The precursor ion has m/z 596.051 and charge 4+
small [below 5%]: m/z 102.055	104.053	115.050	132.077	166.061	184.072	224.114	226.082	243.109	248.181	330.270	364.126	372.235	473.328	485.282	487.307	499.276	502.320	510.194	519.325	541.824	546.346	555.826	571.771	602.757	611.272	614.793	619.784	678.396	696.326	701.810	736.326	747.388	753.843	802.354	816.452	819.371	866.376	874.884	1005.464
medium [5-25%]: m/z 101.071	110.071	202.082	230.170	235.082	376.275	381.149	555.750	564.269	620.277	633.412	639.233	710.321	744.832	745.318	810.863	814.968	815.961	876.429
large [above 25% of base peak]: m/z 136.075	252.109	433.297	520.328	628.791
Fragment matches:
ion	m/z
imm Q	101.071
imm E	102.055
imm M	104.053
imm H	110.071
imm Y	136.075
int(SN-H2O)	184.072
int(SN)	202.082
a(2)	224.114
intact tag	230.170
b(2)-NH3	235.082
int(NQ)	243.109
b(2)	252.109
b(3)-NH3	364.126
y(5)-H2O²⁺	372.235
y(1)	376.275
b(3)	381.149
y(2)	433.297
int(K[TMT6plex]E)	487.307
y(3)-H2O	502.320
b(4)	510.194
y(3)	520.328
b(7)²⁺	564.269
b(8)-H2O²⁺	619.784
b(8)-NH3²⁺	620.277
b(8)²⁺	628.791
y(4)	633.412
b(5)	639.233
b(9)-NH3²⁺	701.810
b(9)²⁺	710.321
b(10)-H2O²⁺	744.832
b(10)-NH3²⁺	745.318
int(EEMK[TMT6plex])	747.388
b(10)²⁺	753.843
b(11)-NH3²⁺	802.354
b(11)²⁺	810.863
b(12)-NH3²⁺	866.376
b(12)²⁺	874.884
Plausible peptides: {"NHEEEMK[TMT6plex]EYSNQLSGK[TMT6plex]": 0.99}
Modified residues: a TMT 6/10/11-plex tag on K7 and a TMT 6/10/11-plex tag on K16
Formula: C95[13C]8H163N25[15N]2O35S
Monoisotopic mass: 2380.1735 Da
Neutral mass: 2380.175 Da

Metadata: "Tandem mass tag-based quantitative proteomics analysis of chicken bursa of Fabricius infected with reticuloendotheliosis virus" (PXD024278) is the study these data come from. Sample origin: Gallus gallus. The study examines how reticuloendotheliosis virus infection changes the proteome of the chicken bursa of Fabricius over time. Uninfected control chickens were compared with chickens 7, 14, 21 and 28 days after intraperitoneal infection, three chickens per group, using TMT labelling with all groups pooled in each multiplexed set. Peptides were generated by digestion with trypsin. MS2 spectra: HCD, acquired on Q Exactive Plus.